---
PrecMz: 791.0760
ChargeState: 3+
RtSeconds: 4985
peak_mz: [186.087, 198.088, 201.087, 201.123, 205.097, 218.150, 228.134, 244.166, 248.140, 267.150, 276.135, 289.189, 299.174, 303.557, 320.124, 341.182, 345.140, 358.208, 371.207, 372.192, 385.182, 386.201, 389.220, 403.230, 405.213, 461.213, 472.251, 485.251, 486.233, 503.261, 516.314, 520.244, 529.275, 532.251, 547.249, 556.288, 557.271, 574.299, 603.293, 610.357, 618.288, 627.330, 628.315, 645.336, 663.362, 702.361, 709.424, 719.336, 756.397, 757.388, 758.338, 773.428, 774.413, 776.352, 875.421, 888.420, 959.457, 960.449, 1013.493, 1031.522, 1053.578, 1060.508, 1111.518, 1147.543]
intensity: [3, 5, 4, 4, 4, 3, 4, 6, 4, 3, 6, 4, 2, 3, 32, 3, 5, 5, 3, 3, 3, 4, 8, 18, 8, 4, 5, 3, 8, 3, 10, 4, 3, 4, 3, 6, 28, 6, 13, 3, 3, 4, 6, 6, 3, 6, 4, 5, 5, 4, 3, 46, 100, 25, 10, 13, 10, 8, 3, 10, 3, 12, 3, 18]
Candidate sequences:
#1 GSAEPSAQLLVSSIGVVGTAEENR | 90%
PTMs: none
Molecular formula: C99H167N29O38
Bond coverage: 8 of 23
Specificity: one end was not made by the enzyme
Order not fixed by the main ion series: G1-E4, P5-V11, S12-I14, G15-V16, E21-R24
What each peak is:
b3-H2O: 198.088
b4: 345.140
y4: 547.249
y5: 618.288
y6: 719.336
y15-NH3^2: 757.388
y7-H2O: 758.338
y7: 776.352
y8: 875.421
y10-H2O: 1013.493
y10: 1031.522
b11: 1053.578

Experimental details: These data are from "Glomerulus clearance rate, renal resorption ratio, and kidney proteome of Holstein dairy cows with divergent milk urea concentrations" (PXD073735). The biological material was derived from Bos taurus. Conditions of this sample: strain: German Holstein; material: kidney cortex and medulla; medium: total mixed ration, 15% crude protein. The protease here was trypsin. Source instrument: Q Exactive HF.